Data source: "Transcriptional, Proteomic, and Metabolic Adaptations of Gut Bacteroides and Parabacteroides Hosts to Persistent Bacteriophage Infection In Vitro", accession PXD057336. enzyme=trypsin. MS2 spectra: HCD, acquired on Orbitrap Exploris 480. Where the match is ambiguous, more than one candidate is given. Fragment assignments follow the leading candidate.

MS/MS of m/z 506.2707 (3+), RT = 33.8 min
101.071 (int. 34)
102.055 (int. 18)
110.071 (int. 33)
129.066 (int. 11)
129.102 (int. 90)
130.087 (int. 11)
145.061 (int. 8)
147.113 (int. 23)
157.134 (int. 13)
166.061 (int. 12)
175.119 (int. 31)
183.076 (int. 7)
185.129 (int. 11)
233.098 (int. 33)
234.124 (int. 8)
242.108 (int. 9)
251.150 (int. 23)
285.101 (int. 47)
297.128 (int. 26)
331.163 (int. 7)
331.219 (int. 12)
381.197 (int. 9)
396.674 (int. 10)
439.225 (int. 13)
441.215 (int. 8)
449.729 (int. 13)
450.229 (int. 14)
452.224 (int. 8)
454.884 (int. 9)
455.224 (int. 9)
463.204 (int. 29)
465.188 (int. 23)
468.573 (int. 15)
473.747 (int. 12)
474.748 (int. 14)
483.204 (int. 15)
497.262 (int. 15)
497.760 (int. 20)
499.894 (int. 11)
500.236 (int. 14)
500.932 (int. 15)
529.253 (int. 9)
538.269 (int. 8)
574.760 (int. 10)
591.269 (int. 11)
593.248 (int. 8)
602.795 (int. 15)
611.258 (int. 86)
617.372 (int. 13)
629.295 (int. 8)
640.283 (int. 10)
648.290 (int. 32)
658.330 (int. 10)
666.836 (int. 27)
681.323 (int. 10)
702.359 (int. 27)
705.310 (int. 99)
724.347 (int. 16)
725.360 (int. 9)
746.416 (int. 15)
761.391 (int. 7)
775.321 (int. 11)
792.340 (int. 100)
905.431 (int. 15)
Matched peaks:
  102.06 E immonium
  129.10 y1-H2O
  130.09 y1-NH3
  147.11 y1
  157.13 a2
  185.13 b2
  468.57 y12^3
  473.75 y8^2
  538.27 y9^2
  602.80 y10^2
  617.37 y5
  658.33 y11-NH3^2
  666.84 y11^2
  702.36 y12^2
  746.42 y6
Leading candidate: LAKEEAEESNRIK
Reliability: 90%
Elemental formula: C63H109N19O24
Error: +0.6 ppm
Share of listed intensity explained: 24%
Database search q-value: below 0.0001
Observed mass: 1515.790 Da
Residues whose order the peaks leave open: A6-E7, S9-I12
Likely interfering peptide: HM[Oxidation]PTQLSGGQC[Carbamidomethyl]QR, 3+, precursor 505.90. Ions: y1 175.12, b2 285.10, y3 463.20, b4 483.20, y4 591.27, b5 611.26, y5 648.29, y6 705.31, b6 724.35, y7 792.34, y8 905.43